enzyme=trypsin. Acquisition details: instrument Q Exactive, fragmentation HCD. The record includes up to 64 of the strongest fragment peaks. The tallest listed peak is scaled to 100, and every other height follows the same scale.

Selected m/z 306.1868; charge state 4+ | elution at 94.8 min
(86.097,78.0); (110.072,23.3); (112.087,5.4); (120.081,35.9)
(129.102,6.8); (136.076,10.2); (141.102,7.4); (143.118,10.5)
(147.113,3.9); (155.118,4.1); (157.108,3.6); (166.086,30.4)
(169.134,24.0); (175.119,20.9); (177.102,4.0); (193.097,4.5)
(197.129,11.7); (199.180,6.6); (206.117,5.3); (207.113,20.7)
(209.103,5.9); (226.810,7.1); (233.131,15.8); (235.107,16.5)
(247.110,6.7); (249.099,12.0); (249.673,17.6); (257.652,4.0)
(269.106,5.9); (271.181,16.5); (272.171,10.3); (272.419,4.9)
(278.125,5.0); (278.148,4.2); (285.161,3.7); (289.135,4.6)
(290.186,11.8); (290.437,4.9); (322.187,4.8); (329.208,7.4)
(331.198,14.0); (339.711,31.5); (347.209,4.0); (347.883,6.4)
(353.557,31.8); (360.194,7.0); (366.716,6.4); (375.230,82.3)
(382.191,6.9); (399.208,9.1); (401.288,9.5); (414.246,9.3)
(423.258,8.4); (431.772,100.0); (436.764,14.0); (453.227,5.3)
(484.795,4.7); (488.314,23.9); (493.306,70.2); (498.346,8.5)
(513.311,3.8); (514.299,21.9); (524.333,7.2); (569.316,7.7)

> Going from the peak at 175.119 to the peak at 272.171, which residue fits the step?
gap=97.052; residue=proline (P); residue mass=97.053

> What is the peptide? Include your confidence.
VM(+15.99)LLAHLRPR [0.99]

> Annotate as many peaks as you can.
  86.097 imm L/I
  110.072 imm H
  112.087 imm R-17
  157.108 y1-18
  175.119 y1
  209.103 internal AH
  226.810 y5(3+)
  247.110 b2
  271.181 y4(2+)
  272.171 y2
  290.186 p-64(4+)
  290.437 p-64(4+) iso1
  322.187 internal LAH
  331.198 y5-17(2+)
  339.711 y5(2+)
  360.194 b3
  366.716 y6-17(2+)
  375.230 y6(2+)
  423.258 y7-17(2+)
  431.772 y7(2+)
  488.314 y8(2+)
  524.333 y4-17